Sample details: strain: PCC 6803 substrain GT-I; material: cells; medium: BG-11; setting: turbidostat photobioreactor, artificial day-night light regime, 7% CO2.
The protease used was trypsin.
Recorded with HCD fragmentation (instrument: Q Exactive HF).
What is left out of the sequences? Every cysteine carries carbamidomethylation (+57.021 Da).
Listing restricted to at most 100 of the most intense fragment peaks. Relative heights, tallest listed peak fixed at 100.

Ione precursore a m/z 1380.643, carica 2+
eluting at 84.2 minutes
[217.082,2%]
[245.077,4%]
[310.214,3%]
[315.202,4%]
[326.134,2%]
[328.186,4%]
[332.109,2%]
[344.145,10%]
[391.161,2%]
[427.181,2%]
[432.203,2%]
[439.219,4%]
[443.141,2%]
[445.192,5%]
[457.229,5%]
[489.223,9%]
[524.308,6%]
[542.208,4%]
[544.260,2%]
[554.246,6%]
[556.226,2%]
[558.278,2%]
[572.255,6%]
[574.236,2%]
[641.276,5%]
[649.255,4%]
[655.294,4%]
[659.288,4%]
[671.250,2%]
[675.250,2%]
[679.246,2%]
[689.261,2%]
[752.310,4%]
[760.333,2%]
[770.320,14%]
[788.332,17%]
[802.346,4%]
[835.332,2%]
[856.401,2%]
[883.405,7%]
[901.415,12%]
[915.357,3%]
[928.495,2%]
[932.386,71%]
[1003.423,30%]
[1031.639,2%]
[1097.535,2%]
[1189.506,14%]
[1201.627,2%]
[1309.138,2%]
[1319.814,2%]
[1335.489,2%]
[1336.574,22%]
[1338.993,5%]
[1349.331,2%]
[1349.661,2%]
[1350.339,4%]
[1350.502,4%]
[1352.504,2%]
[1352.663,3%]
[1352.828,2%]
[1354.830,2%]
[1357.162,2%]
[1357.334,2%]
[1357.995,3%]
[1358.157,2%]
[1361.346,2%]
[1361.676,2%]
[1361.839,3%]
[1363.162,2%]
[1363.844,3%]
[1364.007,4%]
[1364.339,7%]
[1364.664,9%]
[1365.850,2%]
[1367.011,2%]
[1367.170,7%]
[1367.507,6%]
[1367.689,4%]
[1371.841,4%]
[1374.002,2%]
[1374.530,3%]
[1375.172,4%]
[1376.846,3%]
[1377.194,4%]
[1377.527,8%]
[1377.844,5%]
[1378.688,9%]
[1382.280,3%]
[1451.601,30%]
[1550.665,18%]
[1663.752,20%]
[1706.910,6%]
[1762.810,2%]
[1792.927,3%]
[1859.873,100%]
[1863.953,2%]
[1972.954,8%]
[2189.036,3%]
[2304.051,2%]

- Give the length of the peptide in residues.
  The peptide has 23 residues.

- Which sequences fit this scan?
  * EDVLDSELPVLVDFWAPWCGPCR, probability 0.99

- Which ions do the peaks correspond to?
  1859.873 [y15]; 932.386 [y7]; 1451.601 [y11]; 1003.423 [y8]; 1336.574 [y10]; 1663.752 [y13]; 1550.665 [y12]; 788.332 [b7]; 1189.506 [y9]; 770.320 [b7-H2O]; 901.415 [b8]; 344.145 [b3]; 489.223 [y4]; 1972.954 [y16]; 883.405 [b8-H2O]; 572.255 [b5]; 554.246 [b5-H2O]; 524.308 [PVLVD internal]; 641.276 [b6-H2O]; 457.229 [b4]; 445.192 [LDSE internal]; 659.288 [b6]; 245.077 [b2]; 328.186 [DVL internal]; 439.219 [b4-H2O]; 649.255 [y5]; 2189.036 [y18]; 310.214 [LPV internal]; 915.357 [y7-NH3]; 544.260 [a5]; 760.333 [a7]; 1762.810 [y14]; 2304.051 [y19]; 1097.535 [b10]; 217.082 [a2]; 432.203 [y3]; 326.134 [b3-H2O]; 835.332 [y6]; 332.109 [DSE internal]